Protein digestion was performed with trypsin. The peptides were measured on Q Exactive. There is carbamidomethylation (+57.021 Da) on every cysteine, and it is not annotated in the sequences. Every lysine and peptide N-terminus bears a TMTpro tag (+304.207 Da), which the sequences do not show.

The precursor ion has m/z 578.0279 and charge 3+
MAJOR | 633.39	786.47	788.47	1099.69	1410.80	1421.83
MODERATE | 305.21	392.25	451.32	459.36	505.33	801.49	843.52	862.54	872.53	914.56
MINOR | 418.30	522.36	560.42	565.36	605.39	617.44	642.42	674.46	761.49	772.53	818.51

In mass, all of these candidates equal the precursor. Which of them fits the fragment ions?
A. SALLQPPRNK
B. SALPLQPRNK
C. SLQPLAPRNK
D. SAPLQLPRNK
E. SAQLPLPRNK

C: SLQPLAPRNK. Matched b and y ions: 5 for A, 5 for B, 9 for C, 6 for D and 6 for E.

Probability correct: 99%
Fragment annotation: 305.21 (tag ion); 392.25 (b1); 451.32 (y1); 505.33 (b2); 565.36 (y2); 605.39 (a3); 633.39 (b3); 801.49 (y4-NH3); 818.51 (y4); 843.52 (b5); 872.53 (y5-NH3); 914.56 (b6); 1099.69 (y7)